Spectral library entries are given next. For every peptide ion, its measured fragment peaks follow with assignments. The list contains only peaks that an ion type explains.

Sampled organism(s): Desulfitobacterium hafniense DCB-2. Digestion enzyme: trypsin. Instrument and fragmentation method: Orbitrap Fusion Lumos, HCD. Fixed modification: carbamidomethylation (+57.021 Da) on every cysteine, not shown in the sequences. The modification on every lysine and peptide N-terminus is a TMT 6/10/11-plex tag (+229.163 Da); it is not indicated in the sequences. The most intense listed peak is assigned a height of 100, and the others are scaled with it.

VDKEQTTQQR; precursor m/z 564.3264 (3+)
{101.072, 12%} Q immonium
{158.094, 20%} y1-NH3
{175.121, 81%} y1
{230.172, 100%} cleaved tag
{286.154, 18%} y2-NH3
{301.247, 21%} a1
{303.180, 11%} y2
{329.242, 25%} b1
{401.270, 16%} b3²⁺
{444.270, 69%} b2
{465.791, 41%} b4²⁺
{529.821, 49%} b5²⁺
{532.288, 18%} y4
{558.328, 14%} precursor-H2O³⁺
{558.656, 27%} precursor-NH3³⁺
{571.341, 17%} b6-H2O²⁺
{571.841, 19%} b6-H2O²⁺ 13C
{580.346, 31%} b6²⁺
{621.864, 19%} b7-H2O²⁺
{624.354, 59%} y8²⁺
{624.856, 70%} y8²⁺ 13C
{630.870, 30%} b7²⁺
{633.337, 22%} y5
{681.868, 27%} y9²⁺
{682.370, 37%} y9²⁺ 13C
{694.899, 25%} b8²⁺
{695.401, 31%} b8²⁺ 13C
{761.396, 33%} y6
{890.439, 20%} y7
Match confidence: very high

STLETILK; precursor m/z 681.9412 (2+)
{187.146, 6%} internal TL-CO
{215.141, 6%} internal TL
{230.172, 100%} cleaved tag
{289.210, 14%} a1
{317.205, 28%} b1
{326.174, 5%} internal TLE-H2O
{344.185, 6%} internal TLE
{376.279, 55%} y1
{390.259, 16%} a2
{400.243, 6%} b2-H2O
{418.254, 37%} b2
{489.365, 49%} y2
{503.344, 15%} a3
{513.328, 3%} b3-H2O
{531.339, 25%} b3
{602.449, 22%} y3
{632.388, 16%} a4
{642.372, 3%} b4-H2O
{660.383, 63%} b4
{672.935, 12%} precursor-H2O²⁺
{703.498, 34%} y4
{733.436, 14%} a5
{743.421, 18%} b5-H2O
{761.431, 75%} b5
{814.531, 5%} y5-H2O
{832.542, 24%} y5
{846.521, 13%} a6
{856.506, 16%} b6-H2O
{874.516, 43%} b6
{945.626, 16%} y6
{959.606, 3%} a7
{987.601, 25%} b7
{1046.675, 15%} y7
Match confidence: very high

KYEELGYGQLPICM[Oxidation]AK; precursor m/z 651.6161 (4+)
{101.072, 6%} Q immonium
{133.044, 6%} C(cam) immonium
{136.077, 25%} Y immonium
{183.150, 37%} internal LP-CO
{186.088, 7%} internal GQ
{193.098, 4%} internal GY-CO
{211.145, 12%} internal LP
{221.094, 6%} internal GY
{230.172, 33%} cleaved tag
{345.697, 5%} y4-CH4SO²⁺
{371.177, 6%} internal PIC
{376.279, 36%} y1
{377.696, 12%} y4²⁺
{440.274, 9%} b3²⁺
{447.316, 51%} y2
{450.766, 7%} y6-CH4SO²⁺
{482.765, 11%} y6²⁺
{504.796, 35%} b4²⁺
{530.354, 29%} y3-CH4SO
{561.339, 23%} b5²⁺
{580.844, 4%} b6-H2O²⁺
{587.433, 5%} b1
{589.850, 79%} b6²⁺
{594.353, 18%} y3
{671.382, 39%} b7²⁺
{690.386, 55%} y4-CH4SO
{699.893, 62%} b8²⁺
{754.384, 25%} y4
{763.922, 100%} b9²⁺
{803.471, 11%} y5-CH4SO
{820.465, 23%} b10²⁺
{867.469, 5%} y5
{879.541, 6%} b3
{900.524, 28%} y6-CH4SO
{964.523, 9%} y6
{1008.584, 15%} b4
{1121.669, 8%} b5
{1178.692, 16%} b6
{1398.776, 11%} b8
{1526.837, 4%} b9
Match confidence: very high

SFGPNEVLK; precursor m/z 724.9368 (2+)
{120.082, 3%} F immonium
{212.105, 9%} internal PN
{230.172, 100%} cleaved tag
{269.127, 3%} internal GPN
{289.210, 16%} a1
{317.206, 33%} b1
{341.149, 11%} internal PNE
{376.280, 46%} y1
{398.171, 6%} internal GPNE
{436.281, 20%} a2
{440.218, 6%} internal PNEV
{446.267, 3%} b2-H2O
{464.277, 24%} b2
{489.366, 35%} y2
{493.303, 3%} y7²⁺
{521.298, 24%} b3
{588.435, 19%} y3
{699.466, 3%} y4-H2O
{704.401, 5%} a5
{715.932, 7%} precursor-H2O²⁺
{717.479, 10%} y4
{732.396, 17%} b5
{831.522, 5%} y5
{833.444, 22%} a6
{861.439, 50%} b6
{928.576, 18%} y6
{932.514, 12%} a7
{960.509, 28%} b7
{985.598, 23%} y7
{1073.593, 15%} b8
{1132.667, 15%} y8
Match confidence: very high

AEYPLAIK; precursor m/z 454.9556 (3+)
{136.077, 13%} Y immonium
{183.151, 4%} internal PL-CO
{211.146, 2%} internal PL
{230.172, 19%} cleaved tag
{273.215, 4%} a1
{301.210, 10%} b1
{359.253, 1%} y1-NH3
{376.279, 47%} y1
{402.259, 9%} a2
{430.254, 63%} b2
{489.364, 29%} y2
{560.402, 36%} y3
{565.323, 23%} a3
{575.308, 1%} b3-H2O
{593.318, 100%} b3
{673.487, 5%} y4
{690.372, 5%} b4
{775.461, 4%} a5
{803.457, 10%} b5
{846.499, 1%} a6
{874.493, 2%} b6
Match confidence: very high

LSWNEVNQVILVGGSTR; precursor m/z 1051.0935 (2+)
{175.121, 22%} y1
{226.085, 6%} internal NE-H2O
{230.172, 100%} cleaved tag
{243.111, 10%} internal NQ
{244.095, 7%} internal NE
{274.121, 5%} internal SW
{276.170, 6%} y2
{315.262, 34%} a1
{342.180, 10%} internal VNQ
{343.258, 44%} b1
{402.296, 7%} a2
{430.291, 33%} b2
{460.218, 8%} y5-NH3
{477.246, 27%} y5
{559.288, 5%} y6-NH3
{576.316, 16%} y6
{588.375, 13%} a3
{598.360, 6%} b3-H2O
{616.371, 14%} b3
{689.401, 17%} y7
{730.415, 24%} b4
{802.486, 17%} y8
{831.464, 21%} a5
{859.458, 57%} b5
{901.555, 13%} y9
{958.526, 28%} b6
{1029.612, 10%} y10
{1042.085, 8%} precursor-H2O²⁺
{1042.583, 14%} precursor-NH3²⁺
{1072.572, 23%} b7
{1126.631, 8%} y11-NH3
{1143.658, 30%} y11
{1172.639, 8%} a8
{1183.604, 5%} b8-NH3
{1200.631, 29%} b8
{1242.726, 26%} y12
{1299.701, 20%} b9
{1353.755, 5%} y13-H2O
{1371.770, 11%} y13
{1412.788, 9%} b10
{1468.796, 5%} y14-NH3
{1485.812, 23%} y14
{1525.862, 5%} b11
{1671.895, 12%} y15
{1758.926, 22%} y16
Match confidence: very high